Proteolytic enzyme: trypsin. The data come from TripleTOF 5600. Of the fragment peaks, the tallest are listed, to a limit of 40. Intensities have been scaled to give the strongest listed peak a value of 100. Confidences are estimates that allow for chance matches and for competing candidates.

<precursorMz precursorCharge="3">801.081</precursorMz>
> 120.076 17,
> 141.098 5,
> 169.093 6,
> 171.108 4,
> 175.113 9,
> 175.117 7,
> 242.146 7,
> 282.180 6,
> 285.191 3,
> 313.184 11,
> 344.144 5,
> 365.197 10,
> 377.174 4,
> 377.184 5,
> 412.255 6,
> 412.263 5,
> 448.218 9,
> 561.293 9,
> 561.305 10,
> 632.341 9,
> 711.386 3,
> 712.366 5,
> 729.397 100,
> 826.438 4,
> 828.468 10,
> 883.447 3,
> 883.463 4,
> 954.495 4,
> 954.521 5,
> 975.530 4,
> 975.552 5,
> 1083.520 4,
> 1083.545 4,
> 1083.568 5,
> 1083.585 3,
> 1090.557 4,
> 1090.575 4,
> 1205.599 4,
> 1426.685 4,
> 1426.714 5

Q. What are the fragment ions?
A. y1 +R (175.117), y3 +SD (377.174), y4 +A (448.218), y5 +L (561.293), y6 +A (632.341), y7 +P (729.397), y7++ (365.197), y8 +V (828.468), y9 +F (975.530), y10 +D (1090.557), y11 +D (1205.599), b3 +VAA (242.146), b4 +A (313.184), b5 +V (412.255), b9 (826.438), b10 +G (883.447), b11 +A (954.495), b12 +E (1083.520), b15 +LDD (1426.685), y7-H2O (711.386), y7-NH3 (712.366), a4 (285.191), internal-PAL (282.180), internal-LDD (344.144)

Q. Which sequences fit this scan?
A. VAAAVGDLEGAELDDFVPALASDR
Match confidence: secure

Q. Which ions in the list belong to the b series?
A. b3, b4, b5, b9, b10, b11, b12 and b15.

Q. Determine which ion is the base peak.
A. The peak at m/z 729.397 is the ion y7, which here means the last 7 residues (PALASDR), charge 1+.